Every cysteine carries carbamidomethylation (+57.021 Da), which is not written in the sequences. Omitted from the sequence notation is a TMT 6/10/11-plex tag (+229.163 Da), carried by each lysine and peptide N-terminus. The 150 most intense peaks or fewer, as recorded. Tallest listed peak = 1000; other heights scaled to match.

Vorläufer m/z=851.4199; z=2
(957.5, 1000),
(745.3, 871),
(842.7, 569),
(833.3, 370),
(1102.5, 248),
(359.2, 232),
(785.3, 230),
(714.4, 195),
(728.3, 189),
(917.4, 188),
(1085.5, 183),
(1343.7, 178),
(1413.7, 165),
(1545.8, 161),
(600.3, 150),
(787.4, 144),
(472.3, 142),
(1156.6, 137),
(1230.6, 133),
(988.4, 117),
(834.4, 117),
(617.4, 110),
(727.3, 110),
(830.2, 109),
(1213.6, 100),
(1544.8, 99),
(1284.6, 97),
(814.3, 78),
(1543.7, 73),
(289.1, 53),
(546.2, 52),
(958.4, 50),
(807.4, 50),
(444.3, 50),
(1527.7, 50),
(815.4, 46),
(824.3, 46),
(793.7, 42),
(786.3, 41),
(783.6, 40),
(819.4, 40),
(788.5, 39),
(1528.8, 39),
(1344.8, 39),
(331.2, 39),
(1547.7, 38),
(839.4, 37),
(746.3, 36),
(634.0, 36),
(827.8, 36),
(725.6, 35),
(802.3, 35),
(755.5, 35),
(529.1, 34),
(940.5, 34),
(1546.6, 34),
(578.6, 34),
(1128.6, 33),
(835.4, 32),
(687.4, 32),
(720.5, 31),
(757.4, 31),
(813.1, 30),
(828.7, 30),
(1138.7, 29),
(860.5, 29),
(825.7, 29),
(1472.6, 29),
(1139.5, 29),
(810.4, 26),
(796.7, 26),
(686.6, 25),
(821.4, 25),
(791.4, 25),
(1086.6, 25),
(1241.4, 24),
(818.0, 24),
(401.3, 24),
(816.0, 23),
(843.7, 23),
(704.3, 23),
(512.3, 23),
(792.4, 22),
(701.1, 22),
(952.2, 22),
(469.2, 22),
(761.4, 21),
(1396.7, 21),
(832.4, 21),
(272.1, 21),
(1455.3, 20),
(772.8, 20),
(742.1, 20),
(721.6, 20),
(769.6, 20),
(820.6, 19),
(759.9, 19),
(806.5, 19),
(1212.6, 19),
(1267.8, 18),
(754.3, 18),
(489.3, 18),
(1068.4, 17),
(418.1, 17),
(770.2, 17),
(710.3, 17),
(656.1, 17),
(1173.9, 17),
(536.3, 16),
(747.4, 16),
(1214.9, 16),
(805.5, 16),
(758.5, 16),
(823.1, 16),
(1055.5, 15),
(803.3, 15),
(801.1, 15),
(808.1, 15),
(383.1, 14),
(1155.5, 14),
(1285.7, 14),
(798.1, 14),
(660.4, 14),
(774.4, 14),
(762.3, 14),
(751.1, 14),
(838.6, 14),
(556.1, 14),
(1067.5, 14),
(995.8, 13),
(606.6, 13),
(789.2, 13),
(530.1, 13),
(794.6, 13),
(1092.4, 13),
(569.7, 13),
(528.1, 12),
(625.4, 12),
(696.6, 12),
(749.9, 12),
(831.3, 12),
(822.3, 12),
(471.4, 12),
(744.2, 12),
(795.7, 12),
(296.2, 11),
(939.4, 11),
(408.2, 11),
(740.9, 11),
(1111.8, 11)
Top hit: EIQNAGDQAQENR
ID confidence: 99%
Other contenders: none in contention
Modifications: only the fixed ones
Monoisotopic mass: 1700.8281 Da
Precursor mass error: -1.7 ppm
Cleavages seen: 12 of 12
Source protein: Polymeric immunoglobulin receptor (Pigr, P15083)
Measured neutral mass: 1700.825 Da
Residues whose order the peaks leave open: none
Fragment annotation: 289.1 is y2, 546.2 is y4, 617.4 is y5, 745.3 is y6, 860.5 is y7, 917.4 is y8, 988.4 is y9, 1102.5 is y10, 1230.6 is y11, 1343.7 is y12, 359.2 is b1, 472.3 is b2, 714.4 is b4, 785.3 is b5, 957.5 is b7, 1085.5 is b8, 1156.6 is b9, 1284.6 is b10, 1413.7 is b11, 1527.7 is b12, 272.1 is y2-NH3, 401.3 is y3-NH3, 727.3 is y6-H2O, 728.3 is y6-NH3, 1213.6 is y11-NH3, 940.5 is b7-NH3, 1138.7 is b9-H2O, 1396.7 is b11-NH3, 331.2 is a1, 444.3 is a2, 757.4 is a5, 1128.6 is a9, 600.3 is b3 or y5-NH3, 842.7 is precursor-H2O 2+, 746.3 is y6 M+1, 786.3 is b5 M+1, 958.4 is b7 M+1, 1086.6 is b8 M+1, 1285.7 is b10 M+1, 1344.8 is y12 M+1, 1528.8 is b12 M+1

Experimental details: Biological source: Rattus norvegicus. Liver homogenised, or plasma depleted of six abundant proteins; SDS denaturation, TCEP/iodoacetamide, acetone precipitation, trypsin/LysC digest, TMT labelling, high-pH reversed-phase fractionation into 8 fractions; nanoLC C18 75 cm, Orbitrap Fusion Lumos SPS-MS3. Sample details: strain: Han Wistar (RjHan:WI); time: 12 weeks on diet; diet: CDAA and CSAA animals mixed in one TMT plex. Digestion of the proteins employed trypsin. Recorded with CID fragmentation (instrument: Orbitrap Fusion Lumos). Fragment masses are of low resolution, good to about 0.5 m/z.